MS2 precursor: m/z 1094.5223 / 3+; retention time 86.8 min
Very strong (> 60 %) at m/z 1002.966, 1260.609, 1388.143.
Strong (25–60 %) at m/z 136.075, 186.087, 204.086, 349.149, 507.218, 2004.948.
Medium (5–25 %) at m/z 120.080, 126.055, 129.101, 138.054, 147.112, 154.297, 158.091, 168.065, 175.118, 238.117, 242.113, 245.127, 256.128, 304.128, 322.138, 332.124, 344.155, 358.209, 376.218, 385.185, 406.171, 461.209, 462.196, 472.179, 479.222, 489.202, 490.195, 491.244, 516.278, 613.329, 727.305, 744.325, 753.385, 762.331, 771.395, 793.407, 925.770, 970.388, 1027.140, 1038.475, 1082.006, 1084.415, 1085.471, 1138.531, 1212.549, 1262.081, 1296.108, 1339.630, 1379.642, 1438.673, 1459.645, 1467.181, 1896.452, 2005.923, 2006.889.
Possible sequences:
#1 NAYGTPSAPFLSAPPEQLLDKNGFC(+57.02)DDATGK	almost certain
Mods: carbamidomethylation on C25 | Theoretical neutral mass: 3280.5347 Da | Backbone bonds with an ion: 17 of 30 | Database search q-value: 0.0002 | Species: Marchantia polymorpha | Observed mass: 3280.545 Da
Annotated peaks: imm. F at 120.080 | y1-18 at 129.101 | imm. Y at 136.075 | y1 at 147.112 | a2 at 158.091 | b2 at 186.087 | int(GTP-18) at 238.117 | int(PF) at 245.127 | int(GTP) at 256.128 | int(YGT-18) at 304.128 | int(YGT) at 322.138 | b3-17 at 332.124 | b3 at 349.149 | y4-18 at 358.209 | y4 at 376.218 | b4 at 406.171 | a5 at 479.222 | b5-18 at 489.202 | b5-17 at 490.195 | y5 at 491.244 | b5 at 507.218 | int(PFLSA) at 516.278 | int(PSAPFL) at 613.329 | b8-18 at 744.325 | b8 at 762.331 | y9 at 970.388 | y18^2 at 1002.966 | y19^2 at 1038.475 | y20^2 at 1082.006 | y10 at 1084.415 | y21^2 at 1138.531 | y11 at 1212.549 | y23^2 at 1260.609 | y24^2 at 1296.108 | y25^2 at 1339.630 | y26-17^2 at 1379.642 | y26^2 at 1388.143 | y27^2 at 1438.673 | y28^2 at 1467.181 | y18 at 2004.948

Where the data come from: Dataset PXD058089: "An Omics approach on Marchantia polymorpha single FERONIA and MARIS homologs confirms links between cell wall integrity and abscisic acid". The analysed material came from Marchantia polymorpha. Sample details: run type: fraction series; material: thallus with rhizoids; pooled conditions: Tak-1, Tak-2, Mpfer-1, Mpmri-1; extract: strong cation exchange fractionation; fraction: SCX fraction 5. The peptides result from digestion with trypsin. MS2 spectra: HCD, acquired on Q Exactive Plus.